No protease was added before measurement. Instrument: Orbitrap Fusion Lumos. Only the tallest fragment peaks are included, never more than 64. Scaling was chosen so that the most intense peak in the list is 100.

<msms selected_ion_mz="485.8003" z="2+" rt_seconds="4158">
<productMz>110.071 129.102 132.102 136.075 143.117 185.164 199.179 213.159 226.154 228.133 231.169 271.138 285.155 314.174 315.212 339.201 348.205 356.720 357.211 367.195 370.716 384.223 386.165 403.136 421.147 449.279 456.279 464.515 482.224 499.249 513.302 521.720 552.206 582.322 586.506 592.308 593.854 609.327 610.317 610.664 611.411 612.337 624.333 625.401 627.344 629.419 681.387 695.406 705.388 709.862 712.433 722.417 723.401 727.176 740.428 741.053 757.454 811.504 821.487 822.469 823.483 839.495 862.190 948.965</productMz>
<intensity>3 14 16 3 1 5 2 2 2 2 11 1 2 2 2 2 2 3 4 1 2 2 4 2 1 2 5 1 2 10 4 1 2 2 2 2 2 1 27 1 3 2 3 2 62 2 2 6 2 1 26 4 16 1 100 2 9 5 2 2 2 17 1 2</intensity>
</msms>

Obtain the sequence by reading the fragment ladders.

A neutral mass of 969.586 Da follows from the precursor at m/z 485.8003 with charge 2+.

b series, N-terminal residue first, counted from a proton (1.007):
b? 357.211: +356.204 = a gap of unknown composition
b? 456.279: +99.068 = V
b? 513.302: +57.023 = G
b? 627.344: +114.042 = N
b? 740.428: +113.084 = L/I
b? 839.495: +99.067 = V
(MH+ - H2O) less the final b ion: 113.09 = L/I

Sequence with mass gaps: <356.204>VGNLVL. L = Leu or Ile.

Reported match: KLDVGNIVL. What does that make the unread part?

356.204: KLD, 356.206 by calculation
Its calculated mass is 969.586 Da, and the precursor gives 969.586.

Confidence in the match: high
Assigned peaks: 132.102 y1+, 213.159 y2-H2O+, 228.133 int(NI), 231.169 y2+, 271.138 int(VGN), 285.155 int(GNI), 314.174 b6++, 339.201 b3-H2O+, 357.211 b3+, 370.716 b7++, 384.223 int(VGNI), 386.165 int(DVGN), 456.279 b4+, 513.302 b5+, 609.327 b6-H2O+, 610.317 b6-NH3+, 627.344 b6+, 712.433 a7+, 722.417 b7-H2O+, 723.401 b7-NH3+, 740.428 b7+, 811.504 a8+, 821.487 b8-H2O+, 822.469 b8-NH3+, 839.495 b8+